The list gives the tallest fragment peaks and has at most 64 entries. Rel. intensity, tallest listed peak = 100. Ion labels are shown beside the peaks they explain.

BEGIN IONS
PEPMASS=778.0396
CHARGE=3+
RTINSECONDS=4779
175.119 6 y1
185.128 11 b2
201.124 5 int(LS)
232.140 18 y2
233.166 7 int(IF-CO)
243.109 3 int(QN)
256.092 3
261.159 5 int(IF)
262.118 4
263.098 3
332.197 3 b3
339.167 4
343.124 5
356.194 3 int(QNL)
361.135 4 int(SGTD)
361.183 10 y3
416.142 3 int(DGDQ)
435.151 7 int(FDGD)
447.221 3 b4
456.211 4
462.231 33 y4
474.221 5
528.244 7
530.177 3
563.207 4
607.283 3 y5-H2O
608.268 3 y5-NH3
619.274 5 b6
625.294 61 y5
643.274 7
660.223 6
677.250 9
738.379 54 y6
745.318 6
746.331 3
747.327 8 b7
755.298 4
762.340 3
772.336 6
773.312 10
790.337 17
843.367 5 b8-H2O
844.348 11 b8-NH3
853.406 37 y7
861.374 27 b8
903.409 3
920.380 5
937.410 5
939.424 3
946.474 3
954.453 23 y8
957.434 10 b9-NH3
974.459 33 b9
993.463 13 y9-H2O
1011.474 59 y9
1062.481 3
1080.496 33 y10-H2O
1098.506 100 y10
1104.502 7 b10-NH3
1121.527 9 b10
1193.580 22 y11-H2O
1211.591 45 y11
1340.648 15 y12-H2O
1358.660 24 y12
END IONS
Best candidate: AIFDGDQNLFLSGTDLYTEGR
ID confidence: 99%
Close rivals: none close
PTMs: none; Elemental formula: C103H154N26O36; Calculated mass: 2331.1019 Da; Matched intensity: 84%; Bond coverage: 18 of 20; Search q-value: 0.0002; From protein: RagB/SusD domain protein (PBR_0731, D8DT52); Location: 59-79; Taxon: Segatella baroniae; Precursor neutral mass: 2331.097 Da; Stretches of unproven order: A1-I2, G5-D6

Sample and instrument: Organism(s): Segatella baroniae B14. Experimental condition: strain: B14; material: cells; medium: M2-B. Proteins were proteolysed with trypsin. Spectra were acquired by HCD fragmentation; the instrument was Q Exactive HF.